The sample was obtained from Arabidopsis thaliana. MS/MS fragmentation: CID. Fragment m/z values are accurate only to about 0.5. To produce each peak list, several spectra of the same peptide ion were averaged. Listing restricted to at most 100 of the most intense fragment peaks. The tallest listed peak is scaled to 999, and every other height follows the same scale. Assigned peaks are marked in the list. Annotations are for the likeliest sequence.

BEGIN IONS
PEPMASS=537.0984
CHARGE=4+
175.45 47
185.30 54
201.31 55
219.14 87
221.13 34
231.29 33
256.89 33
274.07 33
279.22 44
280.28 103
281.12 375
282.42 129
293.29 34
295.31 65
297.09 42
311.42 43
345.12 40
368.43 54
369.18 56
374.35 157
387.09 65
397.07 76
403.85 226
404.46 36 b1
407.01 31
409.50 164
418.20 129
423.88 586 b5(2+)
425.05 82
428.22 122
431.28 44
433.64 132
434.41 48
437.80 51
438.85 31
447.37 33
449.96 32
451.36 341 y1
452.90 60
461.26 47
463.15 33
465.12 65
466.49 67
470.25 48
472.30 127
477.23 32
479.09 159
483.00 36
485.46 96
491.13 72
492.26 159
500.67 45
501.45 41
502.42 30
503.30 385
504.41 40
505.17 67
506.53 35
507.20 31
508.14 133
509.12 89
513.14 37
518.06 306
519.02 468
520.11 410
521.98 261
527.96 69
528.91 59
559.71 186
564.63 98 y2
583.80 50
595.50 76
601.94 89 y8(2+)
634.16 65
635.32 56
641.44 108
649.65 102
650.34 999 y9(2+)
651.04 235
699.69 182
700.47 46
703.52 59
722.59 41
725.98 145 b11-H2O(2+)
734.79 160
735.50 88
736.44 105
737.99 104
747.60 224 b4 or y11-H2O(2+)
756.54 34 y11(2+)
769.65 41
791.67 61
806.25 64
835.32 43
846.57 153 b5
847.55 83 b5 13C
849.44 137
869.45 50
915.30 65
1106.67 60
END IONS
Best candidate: (itraq8)-VTELVPLVAEILIK(itraq8)
Confidence: very high, 99%
Modifications: an iTRAQ 8-plex tag on the N-terminus and an iTRAQ 8-plex tag on K14 | Chemical formula: C87[13C]14H177N21[15N]2O26 | Bonds covered: 6 of 13 | Source protein: Ferredoxin--nitrite reductase, chloroplastic (NIR1, Q39161) | Location: 559-572 | Species: Arabidopsis thaliana | Order taken from the database: T2-E3, L4-V5, L7-L12